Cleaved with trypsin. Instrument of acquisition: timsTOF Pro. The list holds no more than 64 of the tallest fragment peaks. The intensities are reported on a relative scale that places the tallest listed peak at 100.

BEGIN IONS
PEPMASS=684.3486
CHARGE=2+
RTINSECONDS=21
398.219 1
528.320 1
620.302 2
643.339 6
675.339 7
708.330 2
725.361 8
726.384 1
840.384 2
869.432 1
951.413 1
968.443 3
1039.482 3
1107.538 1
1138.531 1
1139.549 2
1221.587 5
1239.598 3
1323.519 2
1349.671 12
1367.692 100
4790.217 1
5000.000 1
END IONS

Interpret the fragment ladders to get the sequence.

For the precursor at m/z 684.3486 in charge state 2+, the neutral mass is 1366.683 Da.

y series, reading in from the C-terminus, initial value water plus a proton (19.018):
y 398.219: +379.201 = an unread stretch
y 725.361: +327.142 = an unread stretch
y 840.384: +115.023 = D
y 968.443: +128.059 = Q
y 1039.482: +71.039 = A
y 1138.531: +99.049 = V
y 1239.598: +101.067 = T
The whole peptide (MH+) lies 128.09 above the last y ion, matching K

b series, read from the N-terminus, beginning at a proton (1.007):
b 528.320: +527.313 = an unread stretch
b 643.339: +115.019 = D
b 869.432: +226.093 = perhaps E + P (order unknown)
b 1107.538: +238.106 = perhaps H + T (order unknown)
b 1221.587: +114.049 = N
The whole peptide (MH+ - H2O) lies 128.09 above the last b ion, matching K

Joining the ladders at b 869.432 and y 398.219: 101.05 = T
Joining the ladders at b 1107.538 and y 398.219: 137.06 = H

What the steps support is KTVAQD{226.093}THNK; they leave the rest open.

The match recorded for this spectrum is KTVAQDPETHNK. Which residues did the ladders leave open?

Gap 226.093 -> PE (226.095)
The peptide's calculated mass is 1366.684 Da.

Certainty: 99%
Peak assignments: 1367.692 [precursor], 725.361 [y6], 675.339 [precursor-H2O++], 643.339 [b6], 1221.587 [b11], 968.443 [y8], 1239.598 [y11], 1039.482 [y9], 708.330 [y6-NH3], 620.302 [y11++], 840.384 [y7], 869.432 [b8], 1138.531 [y10], 1107.538 [b10], 951.413 [y8-NH3], 398.219 [y3], 528.320 [b5]